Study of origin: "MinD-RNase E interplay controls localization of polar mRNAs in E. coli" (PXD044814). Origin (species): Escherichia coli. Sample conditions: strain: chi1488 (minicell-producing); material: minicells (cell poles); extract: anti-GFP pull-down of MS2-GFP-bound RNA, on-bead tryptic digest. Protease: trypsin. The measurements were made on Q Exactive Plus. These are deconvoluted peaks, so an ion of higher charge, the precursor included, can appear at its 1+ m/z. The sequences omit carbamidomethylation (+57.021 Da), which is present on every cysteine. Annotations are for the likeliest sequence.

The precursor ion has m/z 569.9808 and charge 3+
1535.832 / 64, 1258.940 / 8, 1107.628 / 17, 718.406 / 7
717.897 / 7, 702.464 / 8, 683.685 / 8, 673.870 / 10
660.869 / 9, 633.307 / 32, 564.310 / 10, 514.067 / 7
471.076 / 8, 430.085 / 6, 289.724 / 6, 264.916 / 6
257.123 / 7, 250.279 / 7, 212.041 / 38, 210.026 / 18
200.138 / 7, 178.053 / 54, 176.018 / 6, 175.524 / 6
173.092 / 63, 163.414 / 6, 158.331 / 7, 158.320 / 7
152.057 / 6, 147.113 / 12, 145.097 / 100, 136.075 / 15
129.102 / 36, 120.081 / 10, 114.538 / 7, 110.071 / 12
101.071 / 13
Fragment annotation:
y1+ 147.113
y6+ 702.464
y9+ 1107.628
y12++ 717.897
y13+ 1535.832
b2+ 173.092
y1-H2O+ 129.102
y11-NH3++ 673.870
a2+ 145.097
parent-NH3+++ 564.310
int(QQ) 257.123
imm Q 101.071
imm Y 136.075
Leading candidate: TATAQQLEYLKNSIK
Confidence in the match: probable, 90%
Runners-up: none in contention
Elemental formula: C75H126N20O25
Calculated mass: 1706.9203 Da
Explained intensity: 56%
Protein: Adenine phosphoribosyltransferase (apt, Q8XD48)
Residues: 2-16
Neutral mass: 1706.921 Da
Residues whose order the peaks leave open: T1-A2, A4-Q6, L7-Y9, L10-I14